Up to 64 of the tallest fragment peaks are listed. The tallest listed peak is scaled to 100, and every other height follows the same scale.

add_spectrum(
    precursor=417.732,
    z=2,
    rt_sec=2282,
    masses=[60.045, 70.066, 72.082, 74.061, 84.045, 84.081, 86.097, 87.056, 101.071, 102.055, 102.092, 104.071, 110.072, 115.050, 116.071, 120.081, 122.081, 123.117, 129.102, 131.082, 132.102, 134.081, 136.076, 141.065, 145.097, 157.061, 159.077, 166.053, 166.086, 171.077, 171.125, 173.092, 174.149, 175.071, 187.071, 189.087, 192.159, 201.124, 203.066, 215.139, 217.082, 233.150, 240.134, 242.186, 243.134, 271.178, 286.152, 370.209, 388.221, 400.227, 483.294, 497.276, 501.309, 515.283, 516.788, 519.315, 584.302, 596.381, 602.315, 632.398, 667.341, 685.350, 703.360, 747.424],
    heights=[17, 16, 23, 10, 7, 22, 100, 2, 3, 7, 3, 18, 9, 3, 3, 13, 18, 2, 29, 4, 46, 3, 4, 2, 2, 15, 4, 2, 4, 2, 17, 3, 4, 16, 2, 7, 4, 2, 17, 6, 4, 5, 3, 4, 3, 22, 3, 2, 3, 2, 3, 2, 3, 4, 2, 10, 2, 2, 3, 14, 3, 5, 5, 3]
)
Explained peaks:
mz,ion
132.102,y1 +L
233.150,y2 +T
519.315,y5 +KAS
632.398,y6 +L
747.424,y7 +D
203.066,b2 +SD
515.283,b5 +LKA
602.315,b6 +S
703.360,b7 +T
215.139,y2-H2O
497.276,b5-H2O
584.302,b6-H2O
685.350,b7-H2O
60.045,a1
175.071,a2
131.082,AS-CO internal
141.065,AS-H2O internal
159.077,AS internal
171.077,ST-H2O internal
189.087,ST internal
242.186,LK internal
388.221,KAST internal
74.061,Imm-T
84.081,Imm-K-NH3
86.097,Imm-L/I
Best match: SDLKASTL
Confidence: 99%
Cleavages seen: 6 of 7; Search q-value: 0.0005; Organism: Homo sapiens; Measured neutral mass: 833.449 Da; Order not fixed by the main ion series: K4-A5

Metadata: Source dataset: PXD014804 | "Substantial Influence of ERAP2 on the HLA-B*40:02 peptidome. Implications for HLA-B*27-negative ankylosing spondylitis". The sample comes from Homo sapiens. Conditions of this sample: strain: HMy2.C1R transfected with HLA-B*40:02; material: B lymphoblastoid cells; extract: HLA class I-bound peptides (W6/32 immunoaffinity, acid elution). No protease was used to prepare these peptides. Measured on Q Exactive (HCD).